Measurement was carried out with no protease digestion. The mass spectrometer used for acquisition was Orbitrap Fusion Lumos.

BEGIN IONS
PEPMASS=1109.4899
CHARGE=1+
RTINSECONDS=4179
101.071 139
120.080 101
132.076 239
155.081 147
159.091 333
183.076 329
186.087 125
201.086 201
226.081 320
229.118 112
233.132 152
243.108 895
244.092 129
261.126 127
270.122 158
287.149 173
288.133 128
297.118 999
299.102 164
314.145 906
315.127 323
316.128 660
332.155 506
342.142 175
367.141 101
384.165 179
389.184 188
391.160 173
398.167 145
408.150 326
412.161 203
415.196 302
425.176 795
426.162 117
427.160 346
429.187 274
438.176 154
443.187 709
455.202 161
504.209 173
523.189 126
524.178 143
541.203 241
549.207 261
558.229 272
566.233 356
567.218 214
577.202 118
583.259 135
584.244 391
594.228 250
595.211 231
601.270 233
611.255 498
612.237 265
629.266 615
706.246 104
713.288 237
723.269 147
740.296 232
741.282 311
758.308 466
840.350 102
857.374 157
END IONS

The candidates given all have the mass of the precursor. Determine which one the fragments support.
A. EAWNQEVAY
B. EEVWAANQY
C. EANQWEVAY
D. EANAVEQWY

C
b and y ion matches: 4 for A, 0 for B, 6 for C and 2 for D.

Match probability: 99%
Fragment ions: 201.086 = b2; 315.127 = b3; 443.187 = b4; 629.266 = b5; 758.308 = b6; 857.374 = b7; 425.176 = b4-H2O; 426.162 = b4-NH3; 611.255 = b5-H2O; 612.237 = b5-NH3; 740.296 = b6-H2O; 741.282 = b6-NH3; 840.350 = b7-NH3; 601.270 = a5; 314.145 = internal-ANQ; 415.196 = internal-WEV; 429.187 = internal-NQW; 558.229 = internal-NQWE; 101.071 = Q immonium; 159.091 = W immonium